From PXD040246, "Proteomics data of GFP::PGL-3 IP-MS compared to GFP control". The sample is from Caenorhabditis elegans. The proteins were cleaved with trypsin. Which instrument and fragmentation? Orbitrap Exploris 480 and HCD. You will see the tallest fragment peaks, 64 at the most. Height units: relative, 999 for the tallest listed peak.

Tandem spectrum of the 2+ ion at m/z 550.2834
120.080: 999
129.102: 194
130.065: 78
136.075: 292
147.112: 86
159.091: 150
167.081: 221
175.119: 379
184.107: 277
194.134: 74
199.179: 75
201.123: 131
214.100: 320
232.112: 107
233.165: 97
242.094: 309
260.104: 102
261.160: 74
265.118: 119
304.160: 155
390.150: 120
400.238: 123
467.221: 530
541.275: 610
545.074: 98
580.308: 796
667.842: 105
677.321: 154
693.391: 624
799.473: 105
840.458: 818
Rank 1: QMFLIYER
Estimated probability: 99%
Modified residues: none | Molecular formula: C51H78N12O13S | Mass error: -0.9 ppm | Matched intensity: 72% | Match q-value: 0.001 | From protein: Pre-mRNA-splicing factor SYF1 (syf-1, P91175) | Precursor neutral mass: 1098.552 Da
Fragment ions: 120.080 is imm. F, 136.075 is imm. Y, 175.119 is y1, 232.112 is a2, 233.165 is int. FL-CO, 242.094 is b2-H2O, 260.104 is b2, 261.160 is int. FL, 304.160 is y2, 390.150 is b3-NH3, 467.221 is y3, 541.275 is parent-H2O^2, 580.308 is y4, 693.391 is y5, 840.458 is y6